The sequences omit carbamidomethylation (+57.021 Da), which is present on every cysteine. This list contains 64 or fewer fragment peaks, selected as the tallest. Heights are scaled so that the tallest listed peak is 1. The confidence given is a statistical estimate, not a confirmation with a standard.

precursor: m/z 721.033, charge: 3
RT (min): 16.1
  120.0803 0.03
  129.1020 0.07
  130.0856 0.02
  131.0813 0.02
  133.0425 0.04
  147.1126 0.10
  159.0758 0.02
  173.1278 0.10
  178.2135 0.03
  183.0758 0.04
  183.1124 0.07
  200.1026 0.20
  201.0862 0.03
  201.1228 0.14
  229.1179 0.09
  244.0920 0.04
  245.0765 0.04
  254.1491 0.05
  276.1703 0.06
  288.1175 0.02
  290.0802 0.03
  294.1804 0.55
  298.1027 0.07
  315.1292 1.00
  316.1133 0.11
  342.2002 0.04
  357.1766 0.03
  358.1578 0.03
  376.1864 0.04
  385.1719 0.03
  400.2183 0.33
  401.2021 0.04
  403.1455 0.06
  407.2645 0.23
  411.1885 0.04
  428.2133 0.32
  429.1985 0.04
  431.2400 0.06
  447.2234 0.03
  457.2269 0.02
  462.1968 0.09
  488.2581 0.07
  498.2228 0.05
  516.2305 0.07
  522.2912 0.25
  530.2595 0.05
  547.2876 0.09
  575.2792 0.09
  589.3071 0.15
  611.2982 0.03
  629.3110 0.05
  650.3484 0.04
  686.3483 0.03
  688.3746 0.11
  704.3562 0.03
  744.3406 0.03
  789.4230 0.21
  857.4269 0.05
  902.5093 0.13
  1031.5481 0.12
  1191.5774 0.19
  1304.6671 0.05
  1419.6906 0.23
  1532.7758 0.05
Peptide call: ISAEDLIDLCELTVTGHFK
Chance of being right: 0.99
PTMs: only the fixed ones; Calculated mass: 2160.0773 Da; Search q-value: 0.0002; Observed mass: 2160.077 Da
Fragment matches: y2 (294.1804), y12 (1419.6906), y7 (789.4230), y10 (1191.5774), y5 (589.3071), b2 (201.1228), y8 (902.5093), y9 (1031.5481), y6 (688.3746), int. AED (316.1133), y1 (147.1126), a2 (173.1278), int. DL (229.1179), b2-H2O (183.1124), b5 (516.2305), y1-H2O (129.1020), y4 (488.2581), int. AED-H2O (298.1027), y2-H2O (276.1703), int. SAED (403.1455), y3 (431.2400), y11 (1304.6671), b8 (857.4269), y13 (1532.7758), b5-H2O (498.2228), b3-H2O (254.1491), b6 (629.3110), int. DLI (342.2002), int. AE-H2O (183.0758), b4 (401.2021), int. AEDL (429.1985), int. ED (245.0765), immonium C(cam) (133.0425), int. EDL (358.1578), immonium F (120.0803), int. AE (201.0862), b6-H2O (611.2982), int. CE (290.0802), int. DLID (457.2269), y1-NH3 (130.0856), int. SA (159.0758), int. SA-CO (131.0813), int. SAE (288.1175)

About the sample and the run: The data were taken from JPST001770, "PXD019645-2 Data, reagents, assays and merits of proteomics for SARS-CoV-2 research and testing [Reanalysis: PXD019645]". Cell line proteomes, deep-scale with peptide fractionation; LC-MS/MS on an Orbitrap Fusion Lumos; reanalysed with MaxQuant. Digest: trypsin. Spectra from Orbitrap Fusion Lumos.